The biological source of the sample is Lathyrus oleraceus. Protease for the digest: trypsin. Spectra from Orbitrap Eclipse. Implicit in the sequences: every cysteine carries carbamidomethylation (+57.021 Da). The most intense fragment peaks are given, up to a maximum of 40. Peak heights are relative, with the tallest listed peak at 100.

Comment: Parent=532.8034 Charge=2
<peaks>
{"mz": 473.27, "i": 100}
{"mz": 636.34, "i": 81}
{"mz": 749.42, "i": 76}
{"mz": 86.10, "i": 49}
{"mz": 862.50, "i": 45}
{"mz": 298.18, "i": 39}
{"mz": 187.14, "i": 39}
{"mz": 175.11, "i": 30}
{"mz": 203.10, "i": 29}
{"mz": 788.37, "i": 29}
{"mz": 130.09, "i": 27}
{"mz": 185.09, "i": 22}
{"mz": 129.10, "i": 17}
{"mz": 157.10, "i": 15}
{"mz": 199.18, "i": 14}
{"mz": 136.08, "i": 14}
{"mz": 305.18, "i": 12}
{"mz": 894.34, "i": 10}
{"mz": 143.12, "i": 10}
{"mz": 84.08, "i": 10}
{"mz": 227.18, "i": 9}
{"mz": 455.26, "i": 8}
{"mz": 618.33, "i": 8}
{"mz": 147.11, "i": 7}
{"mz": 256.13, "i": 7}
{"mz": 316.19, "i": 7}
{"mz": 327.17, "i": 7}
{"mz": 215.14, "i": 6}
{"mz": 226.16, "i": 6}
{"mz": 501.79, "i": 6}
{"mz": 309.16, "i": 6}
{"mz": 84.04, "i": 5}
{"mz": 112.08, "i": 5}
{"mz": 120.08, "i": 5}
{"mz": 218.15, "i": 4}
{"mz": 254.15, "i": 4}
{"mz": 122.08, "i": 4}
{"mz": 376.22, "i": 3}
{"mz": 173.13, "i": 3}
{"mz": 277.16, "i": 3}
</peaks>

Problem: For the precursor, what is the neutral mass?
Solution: From (m/z − 1.00728) × 2 we get 1063.592 Da.

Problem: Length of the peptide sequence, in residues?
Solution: Residues: 10.

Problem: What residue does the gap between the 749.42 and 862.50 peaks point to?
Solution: Taking the difference yields 113.08, in agreement with leucine or isoleucine (L/I), residue mass 113.08.

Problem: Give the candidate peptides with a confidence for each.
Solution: TTILYPASAK (near certain, 99%)

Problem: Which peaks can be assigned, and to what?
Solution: 147.11 [y1 +K]; 218.15 [y2 +A]; 305.18 [y3 +S]; 376.22 [y4 +A]; 473.27 [y5 +P]; 636.34 [y6 +Y]; 749.42 [y7 +L]; 862.50 [y8 +I]; 203.10 [b2 +TT]; 316.19 [b3 +I]; 129.10 [y1-H2O]; 130.09 [y1-NH3]; 455.26 [y5-H2O]; 618.33 [y6-H2O]; 185.09 [b2-H2O]; 298.18 [b3-H2O]; 175.11 [a2]; 187.14 [internal TI-CO]; 199.18 [internal IL-CO]; 215.14 [internal TI]; 227.18 [internal IL]; 256.13 [internal PAS]; 277.16 [internal LY]; 327.17 [internal PASA]; 84.08 [imm. K-NH3]; 86.10 [imm. L/I]; 136.08 [imm. Y]